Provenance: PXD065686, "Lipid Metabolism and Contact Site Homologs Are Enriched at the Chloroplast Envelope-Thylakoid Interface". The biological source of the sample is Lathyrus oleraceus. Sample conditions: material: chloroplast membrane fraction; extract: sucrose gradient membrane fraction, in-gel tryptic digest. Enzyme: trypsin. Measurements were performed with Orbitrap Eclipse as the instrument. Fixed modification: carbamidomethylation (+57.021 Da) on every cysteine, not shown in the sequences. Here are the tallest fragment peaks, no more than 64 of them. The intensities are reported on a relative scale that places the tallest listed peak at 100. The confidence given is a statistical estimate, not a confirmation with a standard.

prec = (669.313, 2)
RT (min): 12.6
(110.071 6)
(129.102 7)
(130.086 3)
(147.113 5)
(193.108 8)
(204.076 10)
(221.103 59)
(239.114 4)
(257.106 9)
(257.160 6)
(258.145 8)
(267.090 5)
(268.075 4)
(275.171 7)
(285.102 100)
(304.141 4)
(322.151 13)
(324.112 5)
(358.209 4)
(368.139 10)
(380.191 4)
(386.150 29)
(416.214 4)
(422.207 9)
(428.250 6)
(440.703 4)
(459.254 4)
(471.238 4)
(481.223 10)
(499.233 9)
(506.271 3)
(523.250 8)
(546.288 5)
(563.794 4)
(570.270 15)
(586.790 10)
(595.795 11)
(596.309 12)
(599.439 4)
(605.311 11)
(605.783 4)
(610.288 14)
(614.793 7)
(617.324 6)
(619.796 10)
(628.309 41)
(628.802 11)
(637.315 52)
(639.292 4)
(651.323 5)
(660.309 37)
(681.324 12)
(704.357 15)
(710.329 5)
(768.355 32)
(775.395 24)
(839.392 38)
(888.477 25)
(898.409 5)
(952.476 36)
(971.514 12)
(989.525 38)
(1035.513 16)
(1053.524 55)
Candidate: M[Oxidation]HTLASASTM[Oxidation]QK, probability 99%
Formula: C53H92N16O20S2
Monoisotopic mass: 1336.6115 Da
Intensity explained: 82%
Bonds covered: 11 of 11
Source protein: Large ribosomal subunit protein uL18c (KIW84_010377, A0A9D5BBD9)
Precursor neutral mass: 1336.611 Da
Order not shown by the fragments: none
Peak annotations: {"y_1": 147.113, "y_2": 275.171, "y_3": 422.207, "y_4": 523.250, "y_5": 610.288, "y_6": 681.324, "y_7": 768.355, "y_8": 839.392, "y_9": 952.476, "y_10": 1053.524, "y_11++": 595.795, "b_2": 285.102, "b_3": 386.150, "b_4": 499.233, "b_5": 570.270, "y_1-H2O": 129.102, "y_1-NH3": 130.086, "y_2-H2O": 257.160, "y_2-NH3": 258.145, "y_3-CH4SO": 358.209, "y_4-CH4SO": 459.254, "y_5-CH4SO": 546.288, "y_6-CH4SO": 617.324, "y_7-CH4SO": 704.357, "y_8-CH4SO": 775.395, "y_9-CH4SO": 888.477, "y_10-CH4SO": 989.525, "y_10-H2O": 1035.513, "y_11-CH4SO++": 563.794, "y_11-H2O++": 586.790, "b_2-CH4SO": 221.103, "b_2-H2O": 267.090, "b_3-CH4SO": 322.151, "b_3-H2O": 368.139, "b_4-H2O": 481.223, "b_5-CH4SO": 506.271, "b_6-H2O": 639.292, "b_7-H2O": 710.329, "b_9-H2O": 898.409, "a_2": 257.106, "a_4": 471.238, "p-CH4SO++": 637.315, "p-H2O++": 660.309, "int. HT": 239.114, "immonium H": 110.071}